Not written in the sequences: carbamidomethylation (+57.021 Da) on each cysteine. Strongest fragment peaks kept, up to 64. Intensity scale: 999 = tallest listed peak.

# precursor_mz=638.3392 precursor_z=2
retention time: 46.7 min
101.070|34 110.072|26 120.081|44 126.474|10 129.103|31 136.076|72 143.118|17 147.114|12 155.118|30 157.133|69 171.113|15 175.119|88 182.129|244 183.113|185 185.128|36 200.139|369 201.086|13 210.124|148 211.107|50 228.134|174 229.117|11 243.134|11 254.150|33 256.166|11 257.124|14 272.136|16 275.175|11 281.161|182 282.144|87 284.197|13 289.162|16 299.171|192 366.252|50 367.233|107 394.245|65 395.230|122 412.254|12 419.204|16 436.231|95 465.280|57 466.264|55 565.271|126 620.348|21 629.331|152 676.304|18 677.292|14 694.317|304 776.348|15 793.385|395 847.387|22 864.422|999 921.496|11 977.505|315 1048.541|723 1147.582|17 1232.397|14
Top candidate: QVAIAVEEFNR
Posterior probability: 0.99
Mods: none
Chemical formula: C56H90N16O18
Theoretical neutral mass: 1274.6619 Da
Precursor mass error: +1.5 ppm
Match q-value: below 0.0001
Measured neutral mass: 1274.664 Da
Order not fixed by the main ion series: Q1-V2
Peak annotations: y7 (864.422), y9 (1048.541), y6 (793.385), a2 (200.139), y8 (977.505), y5 (694.317), b3 (299.171), b3-H2O (281.161), b2 (228.134), parent-H2O++ (629.331), b2-H2O (210.124), y4 (565.271), b4-NH3 (395.230), y3 (436.231), y1 (175.119), b3-NH3 (282.144), int AI-CO (157.133), b4-H2O (394.245), b5-H2O (465.280), b5-NH3 (466.264), b2-NH3 (211.107), imm(F) (120.081), int AI (185.128), a1 (101.070), y7-NH3 (847.387), y5-H2O (676.304), int VA-CO (143.118), y2-NH3 (272.136), y3-NH3 (419.204), y2 (289.162), int VA (171.113), y5-NH3 (677.292), int VAI (284.197), b4 (412.254), int AIA (256.166), int VE (229.117)

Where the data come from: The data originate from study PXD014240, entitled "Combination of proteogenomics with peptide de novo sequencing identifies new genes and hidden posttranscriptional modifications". The specimen is from Sordaria macrospora. Cleaved with trypsin.